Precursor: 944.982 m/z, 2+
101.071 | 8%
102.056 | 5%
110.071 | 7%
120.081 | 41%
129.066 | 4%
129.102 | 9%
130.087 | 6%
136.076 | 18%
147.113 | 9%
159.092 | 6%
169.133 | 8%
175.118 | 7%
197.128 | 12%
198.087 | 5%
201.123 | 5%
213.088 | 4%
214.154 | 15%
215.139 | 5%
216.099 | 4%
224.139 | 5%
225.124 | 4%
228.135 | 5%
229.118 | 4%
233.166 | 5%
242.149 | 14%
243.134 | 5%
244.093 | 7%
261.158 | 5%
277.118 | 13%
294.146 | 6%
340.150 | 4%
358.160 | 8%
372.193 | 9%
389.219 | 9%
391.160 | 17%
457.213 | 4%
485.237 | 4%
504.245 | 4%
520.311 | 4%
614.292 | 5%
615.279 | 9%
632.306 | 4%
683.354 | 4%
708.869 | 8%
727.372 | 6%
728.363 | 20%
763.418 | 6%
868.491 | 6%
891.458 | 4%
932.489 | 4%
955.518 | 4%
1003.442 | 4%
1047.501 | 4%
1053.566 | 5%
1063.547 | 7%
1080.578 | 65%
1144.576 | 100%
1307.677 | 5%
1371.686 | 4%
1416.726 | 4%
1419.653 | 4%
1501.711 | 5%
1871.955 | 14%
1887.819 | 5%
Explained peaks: 175.118 = y(1) +R | 932.489 = y(9) | 1144.576 = y(11) +PD | 1371.686 = y(13) +NI | 242.149 = b(2) +QL | 389.219 = b(3) +F | 632.306 = b(5) +EN | 1080.578 = y(11)-CH4SO | 224.139 = b(2)-H2O | 225.124 = b(2)-NH3 | 372.193 = b(3)-NH3 | 614.292 = b(5)-H2O | 615.279 = b(5)-NH3 | 727.372 = b(6)-H2O | 728.363 = b(6)-NH3 | 101.071 = a(1) | 214.154 = a(2) | 201.123 = int. DI-CO | 213.088 = int. PD | 216.099 = int. EN-CO | 228.135 = int. NI | 229.118 = int. DI | 233.166 = int. LF-CO | 244.093 = int. EN | 261.158 = int. LF | 277.118 = int. FE | 391.160 = int. FEN | 504.245 = int. LFEN | 102.056 = E immonium | 120.081 = F immonium
First choice: QLFENIPDINVIM[+15.9949]GGGR
P(correct): 90%
Explained intensity: 66%; Bond coverage: 7 of 16; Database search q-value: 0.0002; From protein: Alkaline phosphatase (alpl, F1Q5B5); Measured neutral mass: 1887.949 Da

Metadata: Derived from Danio rerio. Recorded for this sample: material: larval heads. The protease used was trypsin. The data come from Q Exactive. Fragment m/z values are singly charged equivalents where a charge could be assigned, and as recorded otherwise.